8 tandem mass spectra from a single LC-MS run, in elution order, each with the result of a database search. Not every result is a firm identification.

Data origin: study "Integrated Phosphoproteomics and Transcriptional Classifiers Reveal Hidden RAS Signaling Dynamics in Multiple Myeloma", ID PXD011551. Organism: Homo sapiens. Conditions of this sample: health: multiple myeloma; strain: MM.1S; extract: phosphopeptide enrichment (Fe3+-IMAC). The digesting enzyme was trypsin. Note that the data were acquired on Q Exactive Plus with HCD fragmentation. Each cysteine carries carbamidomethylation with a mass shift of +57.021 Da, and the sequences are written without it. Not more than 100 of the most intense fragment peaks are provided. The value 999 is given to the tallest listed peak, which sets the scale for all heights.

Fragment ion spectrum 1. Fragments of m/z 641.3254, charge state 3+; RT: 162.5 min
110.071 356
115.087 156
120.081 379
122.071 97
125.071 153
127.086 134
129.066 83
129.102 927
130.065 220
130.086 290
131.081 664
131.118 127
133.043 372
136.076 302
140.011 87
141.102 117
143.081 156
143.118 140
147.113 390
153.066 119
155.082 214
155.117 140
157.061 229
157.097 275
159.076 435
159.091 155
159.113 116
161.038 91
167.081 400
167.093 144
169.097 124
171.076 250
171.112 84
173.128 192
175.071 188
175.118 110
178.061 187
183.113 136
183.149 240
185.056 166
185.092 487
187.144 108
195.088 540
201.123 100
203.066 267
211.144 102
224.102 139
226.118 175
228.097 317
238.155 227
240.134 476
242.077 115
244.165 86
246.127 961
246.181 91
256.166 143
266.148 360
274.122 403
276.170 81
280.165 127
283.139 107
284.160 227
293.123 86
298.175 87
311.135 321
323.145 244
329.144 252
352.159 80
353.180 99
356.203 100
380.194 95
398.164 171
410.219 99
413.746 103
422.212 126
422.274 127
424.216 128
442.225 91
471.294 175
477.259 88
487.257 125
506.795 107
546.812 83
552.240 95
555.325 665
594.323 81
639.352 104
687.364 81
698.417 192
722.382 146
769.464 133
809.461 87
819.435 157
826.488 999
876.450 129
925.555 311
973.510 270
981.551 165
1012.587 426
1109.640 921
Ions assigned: y1 +K (147.11), y2 +V (246.18), y4 +PQ (471.29), y7 +AAR (769.46), y8 +G (826.49), y8^2 (413.75), y9 +V (925.56), y10 +S (1012.59), y10^2 (506.80), y11 +P (1109.64), y11^2 (555.33), b2 +SA (159.08), y1-18 (129.10), y1-17 (130.09), y8-17 (809.46), y11-17^2 (546.81), b3-98 (228.10), b4-98 (329.14), b5-98 (442.23), a2 (131.08), PSV-18 internal (266.15), LPS-18 internal (280.17), PSV internal (284.16), LPS internal (298.18), GAAR internal (356.20), C(cam) immonium (133.04)
Best candidate: SAS(ph)TLCLPSVGAARPQVK (70%); alternatively SAST(ph)LCLPSVGAARPQVK (25%)
Too few site-determining ions to place the modification firmly.
Observed mass: 1920.954 Da

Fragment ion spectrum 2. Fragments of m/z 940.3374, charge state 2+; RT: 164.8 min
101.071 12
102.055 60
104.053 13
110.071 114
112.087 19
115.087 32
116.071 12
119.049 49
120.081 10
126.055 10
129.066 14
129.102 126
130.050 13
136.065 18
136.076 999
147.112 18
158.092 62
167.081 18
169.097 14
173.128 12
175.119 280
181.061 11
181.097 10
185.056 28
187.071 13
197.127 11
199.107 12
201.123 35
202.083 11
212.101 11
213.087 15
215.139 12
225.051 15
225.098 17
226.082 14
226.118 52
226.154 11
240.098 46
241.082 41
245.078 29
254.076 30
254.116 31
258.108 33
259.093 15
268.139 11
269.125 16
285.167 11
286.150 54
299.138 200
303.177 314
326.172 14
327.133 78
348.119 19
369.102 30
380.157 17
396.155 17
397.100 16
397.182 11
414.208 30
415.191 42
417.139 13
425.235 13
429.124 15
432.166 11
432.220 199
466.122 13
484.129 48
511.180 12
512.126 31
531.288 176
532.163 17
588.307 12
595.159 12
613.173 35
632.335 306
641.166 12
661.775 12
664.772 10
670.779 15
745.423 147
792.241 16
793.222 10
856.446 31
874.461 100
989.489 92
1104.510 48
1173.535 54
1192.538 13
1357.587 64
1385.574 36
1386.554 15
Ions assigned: y1 +R (175.12), y2 +Q (303.18), y3 +E (432.22), y4 +V (531.29), y5 +T (632.34), y6 +L (745.42), y7 +E (874.46), y8 +D (989.49), y9 +D (1104.51), b2 +YY (327.13), y1-17 (158.09), y2-18 (285.17), y2-17 (286.15), y3-18 (414.21), y3-17 (415.19), y7-18 (856.45), y10-98 (1173.54), b3-98 (396.16), b4-98 (511.18), a2 (299.14), TV-28 internal (173.13), LT-18 internal (197.13), TV internal (201.12), LT internal (215.14), EQ-18 internal (240.10), DE internal (245.08), EQ internal (258.11), Q immonium (101.07), E immonium (102.06), R-17 immonium (112.09), Y immonium (136.08)
Best candidate: YYS(ph)DS(ph)DDELTVEQR (99%)
Chemical formula: C72H108N18O37P2; Observed mass: 1878.660 Da

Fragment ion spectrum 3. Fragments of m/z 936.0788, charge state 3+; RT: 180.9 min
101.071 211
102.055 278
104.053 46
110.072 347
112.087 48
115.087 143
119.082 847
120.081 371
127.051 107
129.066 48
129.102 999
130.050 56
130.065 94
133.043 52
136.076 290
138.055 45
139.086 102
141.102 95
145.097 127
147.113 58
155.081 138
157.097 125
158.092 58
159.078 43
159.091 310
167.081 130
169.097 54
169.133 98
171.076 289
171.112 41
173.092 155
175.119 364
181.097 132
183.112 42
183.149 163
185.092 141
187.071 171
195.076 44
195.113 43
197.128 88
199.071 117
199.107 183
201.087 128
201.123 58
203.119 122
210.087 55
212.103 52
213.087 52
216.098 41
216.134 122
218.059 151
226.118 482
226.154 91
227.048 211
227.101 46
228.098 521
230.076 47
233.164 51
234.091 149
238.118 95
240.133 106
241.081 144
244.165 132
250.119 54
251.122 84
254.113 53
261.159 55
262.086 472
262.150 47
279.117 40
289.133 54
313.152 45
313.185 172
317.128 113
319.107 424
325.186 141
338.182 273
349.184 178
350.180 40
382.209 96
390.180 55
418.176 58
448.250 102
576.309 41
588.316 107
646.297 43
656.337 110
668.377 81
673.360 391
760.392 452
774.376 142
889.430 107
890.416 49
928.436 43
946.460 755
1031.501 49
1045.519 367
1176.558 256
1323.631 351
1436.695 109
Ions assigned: y1 +R (175.12), y2 +S (262.15), y3 +S (349.18), y4 +V (448.25), y5 +Q (576.31), y6 +P (673.36), y7 +S (760.39), y8 +E (889.43), y9 +G (946.46), y10 +V (1045.52), y11 +M (1176.56), y12 +F (1323.63), b2 +TC (262.09), b3 +G (319.11), b4 +V (418.18), y1-17 (158.09), y6-17 (656.34), y9-18 (928.44), y19-98^2 (1031.50), a2 (234.09), a4 (390.18), SPQ internal (313.15), PSK internal (313.19), CGV internal (317.13), PQV internal (325.19), Q immonium (101.07), E immonium (102.06), M immonium (104.05), R-17 immonium (112.09), F immonium (120.08), C(cam) immonium (133.04)
Best candidate: TCGVNDDES(ph)PSKIFMVGESPQVSSR (80%); alternatively TCGVNDDESPS(ph)KIFMVGESPQVSSR (20%)
Too few site-determining ions to place the modification firmly.
Observed mass: 2805.215 Da

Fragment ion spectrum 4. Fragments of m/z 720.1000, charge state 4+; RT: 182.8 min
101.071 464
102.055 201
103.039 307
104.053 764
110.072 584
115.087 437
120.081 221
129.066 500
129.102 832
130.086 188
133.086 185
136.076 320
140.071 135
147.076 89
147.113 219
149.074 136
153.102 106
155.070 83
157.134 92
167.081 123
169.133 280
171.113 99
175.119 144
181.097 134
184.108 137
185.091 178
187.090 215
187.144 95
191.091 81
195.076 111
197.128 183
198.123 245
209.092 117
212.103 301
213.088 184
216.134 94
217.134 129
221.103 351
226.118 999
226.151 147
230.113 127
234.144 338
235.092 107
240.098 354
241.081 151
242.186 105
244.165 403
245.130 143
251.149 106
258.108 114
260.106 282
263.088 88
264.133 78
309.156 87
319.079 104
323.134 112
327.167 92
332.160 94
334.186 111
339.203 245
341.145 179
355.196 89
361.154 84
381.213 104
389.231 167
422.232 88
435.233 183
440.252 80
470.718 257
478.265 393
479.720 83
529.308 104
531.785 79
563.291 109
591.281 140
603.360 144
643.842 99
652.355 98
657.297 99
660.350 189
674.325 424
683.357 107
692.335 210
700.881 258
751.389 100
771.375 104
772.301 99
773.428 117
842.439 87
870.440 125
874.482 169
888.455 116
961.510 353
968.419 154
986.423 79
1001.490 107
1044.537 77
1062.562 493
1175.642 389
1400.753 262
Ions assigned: y1 +K (147.11), y2 +P (244.17), y4 +RE (529.31), y5 +M (660.35), y6 +I (773.43), y7 +T (874.48), y8 +S (961.51), y9 +T (1062.56), y9^2 (531.79), y10 +L (1175.64), y11^2 +Q (652.36), y11^3 (435.23), y12 +P (1400.75), y12^2 (700.88), y18^2 (1044.54), b2 +EQ (258.11), b8 (986.42), y1-18 (129.10), y1-17 (130.09), y3-18 (355.20), y11-17^2 (643.84), b2-18 (240.10), b2-17 (241.08), b3-98 (341.15), b5-98 (591.28), b6-98 (692.34), b6-18 (772.30), b8-98 (888.46), b8-18 (968.42), a1 (102.06), a2 (230.11), QTP-18 internal (309.16), QTP internal (327.17), PQL internal (339.20), MQT internal (361.15), TPQL internal (440.25), Q immonium (101.07), M immonium (104.05), H immonium (110.07)
Best candidate: EQT(ph)LHTPVMMQTPQLTSTIMREPK (50%); alternatively EQTLHT(ph)PVMMQTPQLTSTIMREPK (50%)
Too few site-determining ions to place the modification firmly.
Observed mass: 2876.371 Da

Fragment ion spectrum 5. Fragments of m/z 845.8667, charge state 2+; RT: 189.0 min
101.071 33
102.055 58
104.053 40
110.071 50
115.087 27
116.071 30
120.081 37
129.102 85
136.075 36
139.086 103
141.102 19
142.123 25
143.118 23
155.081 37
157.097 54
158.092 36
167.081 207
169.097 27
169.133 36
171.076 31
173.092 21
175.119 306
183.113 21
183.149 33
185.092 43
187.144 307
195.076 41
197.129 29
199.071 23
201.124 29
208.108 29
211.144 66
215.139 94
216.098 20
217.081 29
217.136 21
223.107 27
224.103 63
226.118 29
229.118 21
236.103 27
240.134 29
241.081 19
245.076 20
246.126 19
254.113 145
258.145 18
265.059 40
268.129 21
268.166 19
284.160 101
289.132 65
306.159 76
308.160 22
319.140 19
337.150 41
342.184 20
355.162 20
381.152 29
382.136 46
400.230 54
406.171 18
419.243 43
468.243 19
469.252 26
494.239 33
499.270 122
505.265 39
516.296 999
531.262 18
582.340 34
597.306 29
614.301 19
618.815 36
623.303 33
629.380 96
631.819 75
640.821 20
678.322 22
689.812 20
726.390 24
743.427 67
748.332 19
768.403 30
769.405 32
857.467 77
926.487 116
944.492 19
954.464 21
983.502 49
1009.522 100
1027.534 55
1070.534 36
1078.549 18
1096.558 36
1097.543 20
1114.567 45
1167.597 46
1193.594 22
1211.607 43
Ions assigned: y1 +R (175.12), y2 +M (306.16), y3 +L (419.24), y4 +P (516.30), y5 +I (629.38), y6 +N (743.43), y7 +N (857.47), b2 +TI (215.14), b3 +S(ph) (382.14), y1-17 (158.09), y2-17 (289.13), y4-17 (499.27), y6-17 (726.39), y8-98 (926.49), y9-98 (1027.53), y10-98 (1114.57), y12-98^2 (689.81), b2-18 (197.13), b3-98 (284.16), b5-98 (468.24), a2 (187.14), PS-28 internal (157.10), PS-18 internal (167.08), IP-28 internal (183.15), PS internal (185.09), IP internal (211.14), S(ph)P internal (265.06), PLM internal (342.18), M immonium (104.05)
Best candidate: TIS(ph)PSTS(ph)NNIPLMR (50%); alternatively TIS(ph)PST(ph)SNNIPLMR (50%)
Too few site-determining ions to place the modification firmly.
Observed mass: 1689.719 Da

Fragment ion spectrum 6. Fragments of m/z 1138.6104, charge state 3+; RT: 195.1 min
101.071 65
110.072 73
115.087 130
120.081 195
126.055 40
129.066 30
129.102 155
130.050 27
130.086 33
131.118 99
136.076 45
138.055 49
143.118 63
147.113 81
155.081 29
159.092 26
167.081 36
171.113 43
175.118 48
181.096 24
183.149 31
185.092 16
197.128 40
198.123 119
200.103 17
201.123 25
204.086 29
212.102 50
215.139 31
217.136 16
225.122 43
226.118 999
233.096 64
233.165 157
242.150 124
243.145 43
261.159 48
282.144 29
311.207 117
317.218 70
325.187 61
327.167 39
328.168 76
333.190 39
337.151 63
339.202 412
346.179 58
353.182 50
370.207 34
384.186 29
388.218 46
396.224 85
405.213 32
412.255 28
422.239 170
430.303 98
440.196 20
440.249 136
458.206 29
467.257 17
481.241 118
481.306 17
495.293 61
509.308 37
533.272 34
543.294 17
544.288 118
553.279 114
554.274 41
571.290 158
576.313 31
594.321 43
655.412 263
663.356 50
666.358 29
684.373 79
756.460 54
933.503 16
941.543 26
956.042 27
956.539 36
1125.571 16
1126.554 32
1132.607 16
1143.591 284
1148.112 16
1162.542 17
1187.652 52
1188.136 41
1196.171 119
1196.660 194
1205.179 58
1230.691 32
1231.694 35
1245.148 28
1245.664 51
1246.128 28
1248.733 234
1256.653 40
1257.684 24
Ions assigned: y1 +K (147.11), y3 +GL (317.22), y4 +L (430.30), y6 +PQ (655.41), y7 +T (756.46), y9 +GQ (941.54), y12 +PPL (1248.73), y23^2 (1245.15), b2 +LQ (242.15), b3 +P (339.20), b4 +Q (467.26), y1-18 (129.10), y1-17 (130.09), y12-17 (1231.69), y18-98^2 (956.04), b2-17 (225.12), a3 (311.21), precursor-18^3 (1132.61), PPS internal (282.14), QTP internal (327.17), ITM-18 internal (328.17), ITM internal (346.18), PPSA internal (353.18), PSAQ internal (384.19), PLGQ internal (396.22), QLGL internal (412.26), PQIT internal (440.25), PPSAQ internal (481.24), PQLGL internal (509.31), PQITM internal (571.29), PPLGQT internal (594.32), PQITMI internal (684.37), Q immonium (101.07), y18-98^2+i (956.54)
Best candidate: LQPQITMIPPSAQPPRTQT(ph)PPLGQTPQLGLK (80%); alternatively LQPQITMIPPSAQPPRT(ph)QTPPLGQTPQLGLK (10%)
Too few site-determining ions to place the modification firmly.
Observed mass: 3412.809 Da

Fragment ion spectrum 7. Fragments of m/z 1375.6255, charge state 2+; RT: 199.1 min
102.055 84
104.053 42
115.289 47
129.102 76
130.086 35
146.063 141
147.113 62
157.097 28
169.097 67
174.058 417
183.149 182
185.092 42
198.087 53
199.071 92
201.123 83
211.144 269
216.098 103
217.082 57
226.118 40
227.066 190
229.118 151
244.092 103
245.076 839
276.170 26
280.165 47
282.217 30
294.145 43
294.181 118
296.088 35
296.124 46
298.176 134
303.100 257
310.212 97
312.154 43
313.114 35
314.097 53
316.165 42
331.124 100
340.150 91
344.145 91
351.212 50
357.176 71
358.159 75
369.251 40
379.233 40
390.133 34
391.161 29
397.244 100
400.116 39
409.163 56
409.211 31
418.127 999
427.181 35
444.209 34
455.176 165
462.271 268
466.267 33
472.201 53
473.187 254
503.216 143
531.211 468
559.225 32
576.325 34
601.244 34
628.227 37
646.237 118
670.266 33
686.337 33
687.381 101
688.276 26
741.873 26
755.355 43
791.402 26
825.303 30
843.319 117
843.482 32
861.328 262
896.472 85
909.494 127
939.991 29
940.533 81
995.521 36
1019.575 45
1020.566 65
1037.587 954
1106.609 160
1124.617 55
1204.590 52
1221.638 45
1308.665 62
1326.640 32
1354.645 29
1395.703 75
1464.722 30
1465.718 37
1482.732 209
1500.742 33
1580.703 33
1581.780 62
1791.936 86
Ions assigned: y1 +K (147.11), y2 +F (294.18), y4 +PA (462.27), y6 +PQ (687.38), y7 +R (843.48), y8 +P (940.53), y9 +P (1037.59), y10 +S(ph) (1204.59), y14 (1580.70), b1 +(ac)-M (174.06), b2 +E (303.10), b3 +D (418.13), b4 +L (531.21), b5 +D (646.24), b7 +QS (861.33), y1-18 (129.10), y1-17 (130.09), y2-18 (276.17), y9-17 (1020.57), y10-98 (1106.61), y11-98 (1221.64), y12-98 (1308.67), y13-98 (1395.70), y14-98 (1482.73), y14-98^2 (741.87), y15-98^2 (791.40), y17-98 (1791.94), y17-98^2 (896.47), y18-98^2 (939.99), b3-18 (400.12), b5-18 (628.23), b7-18 (843.32), a1 (146.06), a3 (390.13), a4 (503.22), precursor-98^2 (1326.64), SP-28 internal (157.10), PA internal (169.10), PL-28 internal (183.15), SP internal (185.09), QS-18 internal (198.09), DL-28 internal (201.12), PL internal (211.14), QS internal (216.10), ED-28 internal (217.08), PQ internal (226.12), ED-18 internal (227.07), DL internal (229.12), DQ internal (244.09), ED internal (245.08), SPL-18 internal (280.17), SPL internal (298.18), PLV internal (310.21), DQS-18 internal (313.11), PAF internal (316.17), DQS internal (331.12), EDL-18 internal (340.15), DLD internal (344.15), PPR internal (351.21), LDQ internal (357.18), EDL internal (358.16), SPLV internal (397.24), LDQS internal (444.21), DLDQ internal (472.20), EDLD internal (473.19), PPRPQ internal (576.33), E immonium (102.06), M immonium (104.05)
Best candidate: (ac)-MEDLDQSPLVSSSDS(ph)PPRPQPAFK (98%)
Chemical formula: C115H181N30O44PS; Observed mass: 2749.236 Da

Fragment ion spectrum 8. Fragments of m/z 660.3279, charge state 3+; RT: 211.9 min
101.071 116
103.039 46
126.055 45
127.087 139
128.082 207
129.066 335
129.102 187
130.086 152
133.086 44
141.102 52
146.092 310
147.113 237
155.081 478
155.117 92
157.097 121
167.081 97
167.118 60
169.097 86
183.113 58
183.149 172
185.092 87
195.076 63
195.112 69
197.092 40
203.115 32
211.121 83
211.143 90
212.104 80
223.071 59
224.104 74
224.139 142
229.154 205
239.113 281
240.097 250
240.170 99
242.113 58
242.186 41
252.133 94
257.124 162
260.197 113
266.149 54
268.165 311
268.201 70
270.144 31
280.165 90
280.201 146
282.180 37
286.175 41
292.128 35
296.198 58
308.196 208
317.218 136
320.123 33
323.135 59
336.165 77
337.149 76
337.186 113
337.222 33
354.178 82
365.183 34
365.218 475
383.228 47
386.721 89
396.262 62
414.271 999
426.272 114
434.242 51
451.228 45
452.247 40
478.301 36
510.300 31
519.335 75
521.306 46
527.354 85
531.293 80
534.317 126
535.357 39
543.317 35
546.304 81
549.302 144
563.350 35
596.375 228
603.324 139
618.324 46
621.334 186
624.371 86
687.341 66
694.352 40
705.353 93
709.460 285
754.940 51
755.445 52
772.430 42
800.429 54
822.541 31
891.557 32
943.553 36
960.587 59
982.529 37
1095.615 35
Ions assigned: y1 +K (147.11), y2 +L (260.20), y3 +G (317.22), y4 +P (414.27), y5 +L (527.35), y6 +S(ph) (694.35), b2 +QQ (257.12), b3 +P (354.18), b4 +P (451.23), b6 +LG (621.33), y1-18 (129.10), y1-17 (130.09), y2-18 (242.19), y4-18 (396.26), y6-98 (596.38), y7-98 (709.46), y8-98 (822.54), y8-17^2 (452.25), b2-18 (239.11), b2-17 (240.10), b3-18 (336.17), b3-17 (337.15), b5-18 (546.30), b6-18 (603.32), a1 (101.07), GPS-18 internal (224.10), GPS internal (242.11), PLG internal (268.17), PPL internal (308.20), PPLG internal (365.22), PPLGPS internal (549.30)
Best candidate: QQPPLGPSSS(ph)LLS(ph)LPGLK (35%); alternatively QQPPLGPSS(ph)SLLS(ph)LPGLK (30%); alternatively QQPPLGPS(ph)SSLLS(ph)LPGLK (30%)
Too few site-determining ions to place the modification firmly.
Observed mass: 1977.962 Da